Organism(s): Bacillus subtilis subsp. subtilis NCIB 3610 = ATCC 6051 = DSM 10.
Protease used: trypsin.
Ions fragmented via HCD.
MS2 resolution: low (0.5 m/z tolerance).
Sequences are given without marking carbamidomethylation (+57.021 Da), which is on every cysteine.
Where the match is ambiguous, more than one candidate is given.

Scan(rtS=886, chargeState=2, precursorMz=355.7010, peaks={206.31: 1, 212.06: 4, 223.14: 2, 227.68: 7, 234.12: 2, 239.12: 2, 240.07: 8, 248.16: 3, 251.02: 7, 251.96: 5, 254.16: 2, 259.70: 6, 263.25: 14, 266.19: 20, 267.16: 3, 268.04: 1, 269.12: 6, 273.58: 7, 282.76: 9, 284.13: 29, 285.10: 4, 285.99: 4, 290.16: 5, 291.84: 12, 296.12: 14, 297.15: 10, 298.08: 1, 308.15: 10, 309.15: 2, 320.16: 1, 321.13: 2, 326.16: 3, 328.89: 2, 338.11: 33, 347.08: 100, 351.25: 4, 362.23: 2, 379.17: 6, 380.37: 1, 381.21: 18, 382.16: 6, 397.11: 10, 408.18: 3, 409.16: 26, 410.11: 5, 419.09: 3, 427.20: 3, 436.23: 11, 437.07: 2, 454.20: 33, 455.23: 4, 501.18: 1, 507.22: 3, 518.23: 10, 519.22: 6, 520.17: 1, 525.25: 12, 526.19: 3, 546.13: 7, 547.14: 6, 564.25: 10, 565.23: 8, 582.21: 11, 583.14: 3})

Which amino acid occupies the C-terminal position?
The residue is lysine (K).

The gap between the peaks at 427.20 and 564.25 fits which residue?
A residue mass of 137.06, that of histidine (H), matches the observed gap of 137.05.

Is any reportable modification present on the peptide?
The answer is no.

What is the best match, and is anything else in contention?
QGAGLHK
Match probability: 99%

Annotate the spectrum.
284.13: y2
397.11: y3
454.20: y4
525.25: y5
263.25: y5²⁺
582.21: y6
291.84: y6²⁺
427.20: b5
564.25: b6
266.19: y2-H2O
379.17: y3-H2O
436.23: y4-H2O
239.12: b3-H2O
240.07: b3-NH3
296.12: b4-H2O
409.16: b5-H2O
546.13: b6-H2O
437.07: y4-H2O+i
455.23: y4+i
526.19: y5+i
583.14: y6+i